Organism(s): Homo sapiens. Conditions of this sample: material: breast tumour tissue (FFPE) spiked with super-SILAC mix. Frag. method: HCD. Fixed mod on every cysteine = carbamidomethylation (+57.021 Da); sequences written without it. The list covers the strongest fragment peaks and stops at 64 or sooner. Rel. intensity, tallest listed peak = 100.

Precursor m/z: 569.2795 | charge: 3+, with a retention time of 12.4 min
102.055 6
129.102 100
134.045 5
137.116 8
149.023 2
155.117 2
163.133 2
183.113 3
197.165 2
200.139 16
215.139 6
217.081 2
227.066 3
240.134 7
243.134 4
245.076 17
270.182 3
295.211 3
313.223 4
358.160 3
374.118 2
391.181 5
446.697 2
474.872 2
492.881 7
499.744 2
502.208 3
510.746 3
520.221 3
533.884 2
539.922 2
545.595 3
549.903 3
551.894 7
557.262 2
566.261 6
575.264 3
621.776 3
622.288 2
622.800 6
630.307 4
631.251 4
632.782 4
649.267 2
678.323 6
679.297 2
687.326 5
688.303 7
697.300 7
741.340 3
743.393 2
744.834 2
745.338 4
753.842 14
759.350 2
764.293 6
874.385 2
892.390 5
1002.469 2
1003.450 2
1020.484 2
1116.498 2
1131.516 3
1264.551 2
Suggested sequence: AKIEDEKKDEEKED
Estimated probability: 99%
Mods: none
Molecular formula: C70H116N18O31
Precursor error: +6.6 ppm
Matched intensity: 40%
Bonds covered: 12 of 13
Stretches of unproven order: K12-E13
Peak annotations: 245.08 is y2-H2O, 200.14 is b2, 753.84 is y12 2+, 697.30 is y11 2+, 102.06 is immonium E, 566.26 is y9-H2O 2+, 764.29 is y6, 391.18 is y3, 892.39 is y7, 134.05 is y1, 313.22 is b3, 632.78 is y10 2+, 631.25 is y5-H2O, 745.34 is y12-H2O 2+ iso1, 575.26 is y9 2+, 1131.52 is y9-H2O, 510.75 is y8 2+, 295.21 is b3-H2O, 358.16 is internal IED, 183.11 is b2-NH3, 545.60 is y13 3+, 520.22 is y4, 1020.48 is y8, 649.27 is y5, 1003.45 is y8-NH3, 744.83 is y12-H2O 2+, 374.12 is internal EDE, 1002.47 is y8-H2O, 874.39 is y7-H2O, 446.70 is y7 2+, 1264.55 is y10